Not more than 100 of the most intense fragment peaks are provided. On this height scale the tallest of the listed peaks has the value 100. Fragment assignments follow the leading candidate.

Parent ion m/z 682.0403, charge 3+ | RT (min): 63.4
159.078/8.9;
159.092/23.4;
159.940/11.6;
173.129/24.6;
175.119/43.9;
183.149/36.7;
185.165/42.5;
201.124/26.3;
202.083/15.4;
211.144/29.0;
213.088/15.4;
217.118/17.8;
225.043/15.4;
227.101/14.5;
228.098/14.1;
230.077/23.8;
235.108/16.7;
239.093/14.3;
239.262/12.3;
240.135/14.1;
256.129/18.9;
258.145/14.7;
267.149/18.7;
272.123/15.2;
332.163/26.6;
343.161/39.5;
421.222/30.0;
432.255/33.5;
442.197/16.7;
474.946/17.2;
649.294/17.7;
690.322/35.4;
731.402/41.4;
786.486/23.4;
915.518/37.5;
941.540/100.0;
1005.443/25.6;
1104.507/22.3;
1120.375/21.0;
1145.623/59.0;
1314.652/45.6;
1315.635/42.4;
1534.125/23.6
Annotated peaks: y(1) at 175.119 | y(3) at 432.255 | y(6) at 731.402 | y(8) at 941.540 | y(10) at 1145.623 | b(3) at 343.161 | internal-VTG-H2O at 240.135 | internal-VTG at 258.145
Top candidate: INDVTGSLVGFPIIADKER
Estimated confidence: 0.90
PTMs: none | Molecular formula: C91H150N24O29 | Theoretical neutral mass: 2043.1001 Da | Share of listed intensity explained: 30% | Bonds covered: 6 of 18 | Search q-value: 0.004 | From protein: Mitochondrial peroxiredoxin PRX1 (MMYC01_202536, A0A175W8P5) | Position in protein: 90-108 | Protein's organism: Madurella mycetomatis | Cleavage: one end was not made by the enzyme | Order taken from the database: I1-D3, V4-V9, G10-F11, P12-I13, I14-D16, K17-E18

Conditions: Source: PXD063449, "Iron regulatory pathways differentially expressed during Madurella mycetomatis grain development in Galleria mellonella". The origin of the sample is Madurella mycetomatis. Sample conditions: strain: MM55; material: mycelia; treatment: iron limitation; time: 7 days; medium: iron-deplete yeast nitrogen base with glucose and glutamine, pH 6.5; extract: SDS lysate, FASP tryptic digest. The protein sample was treated with trypsin for digestion. Spectra from Q Exactive, fragmentation method HCD.